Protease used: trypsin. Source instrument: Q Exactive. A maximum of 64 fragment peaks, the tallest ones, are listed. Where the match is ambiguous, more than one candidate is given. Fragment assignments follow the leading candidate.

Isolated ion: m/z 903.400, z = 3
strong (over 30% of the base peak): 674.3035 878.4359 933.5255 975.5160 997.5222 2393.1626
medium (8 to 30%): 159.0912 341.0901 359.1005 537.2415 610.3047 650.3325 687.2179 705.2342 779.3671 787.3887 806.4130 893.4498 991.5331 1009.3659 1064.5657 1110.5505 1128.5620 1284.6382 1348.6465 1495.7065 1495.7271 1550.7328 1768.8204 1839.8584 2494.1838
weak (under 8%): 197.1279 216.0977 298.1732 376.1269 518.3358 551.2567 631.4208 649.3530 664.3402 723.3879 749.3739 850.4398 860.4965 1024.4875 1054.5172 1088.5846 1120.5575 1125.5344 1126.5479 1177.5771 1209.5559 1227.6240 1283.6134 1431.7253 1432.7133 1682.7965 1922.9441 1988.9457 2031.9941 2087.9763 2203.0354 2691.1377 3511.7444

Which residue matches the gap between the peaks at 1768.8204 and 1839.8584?
Spacing 71.0380 -> alanine (A), residue mass 71.0371.

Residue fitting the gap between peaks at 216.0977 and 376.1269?
Taking the difference yields 160.0292, in agreement with cysteine (C) with carbamidomethylation, residue mass 160.0306.

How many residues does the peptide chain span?
It has 22 residues.

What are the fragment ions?
159.0912	W immonium
216.0977	b2
359.1005	b3-NH3
376.1269	b3
537.2415	y4
610.3047	y5-CH4SO
674.3035	y5
705.2342	b6-NH3
723.3879	y6-CH4SO
787.3887	y6
933.5255	y8-CH4SO
997.5222	y8
1064.5657	y9-CH4SO
1110.5505	y9-H2O
1128.5620	y9
1227.6240	y10-CH4SO
1348.6465	y11
1431.7253	y12-CH4SO
1495.7271	y12
1768.8204	y14
1839.8584	y15
1922.9441	y16-CH4SO
2087.9763	y17

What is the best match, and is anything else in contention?
1) QSC(cam)MNTFASWFGYMPLIHSQM(ox)R	very strong